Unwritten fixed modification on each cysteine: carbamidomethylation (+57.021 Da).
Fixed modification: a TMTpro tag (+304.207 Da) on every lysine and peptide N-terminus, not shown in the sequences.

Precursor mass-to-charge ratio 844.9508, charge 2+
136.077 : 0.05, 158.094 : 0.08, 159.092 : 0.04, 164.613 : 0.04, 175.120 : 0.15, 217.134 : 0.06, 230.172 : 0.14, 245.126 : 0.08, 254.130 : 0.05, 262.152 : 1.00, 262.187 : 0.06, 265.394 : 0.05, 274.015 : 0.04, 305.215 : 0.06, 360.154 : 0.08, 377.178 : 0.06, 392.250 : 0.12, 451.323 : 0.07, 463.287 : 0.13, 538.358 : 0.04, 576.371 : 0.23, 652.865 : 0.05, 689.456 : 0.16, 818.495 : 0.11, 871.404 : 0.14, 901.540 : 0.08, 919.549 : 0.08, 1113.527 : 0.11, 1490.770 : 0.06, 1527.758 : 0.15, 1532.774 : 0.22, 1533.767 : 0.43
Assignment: SAIIETYVMDSR
Estimated confidence: 99%
Calculated mass: 1687.8776 Da | Error: +5.6 ppm | Share of listed intensity explained: 65% | Source protein: GRIP1-associated protein 1 (Gripap1, Q8VD04) | Location: 712-723 | Species: Mus musculus | Order not fixed by the main ion series: Y7-M9
Labelled peaks: 136.077 (imm(Y)), 158.094 (y1-NH3), 175.120 (y1), 245.126 (y2-NH3), 262.152 (y2), 305.215 (tag ion), 360.154 (y3-NH3), 377.178 (y3), 392.250 (b1), 463.287 (b2), 576.371 (b3), 689.456 (b4), 818.495 (b5), 871.404 (y7), 901.540 (b6-H2O), 919.549 (b6), 1113.527 (y9)

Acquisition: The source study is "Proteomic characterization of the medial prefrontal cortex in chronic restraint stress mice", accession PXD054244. Sample: Mus musculus. The sample: material: medial prefrontal cortex. Digestion protease: trypsin. Acquired on Orbitrap Fusion Lumos.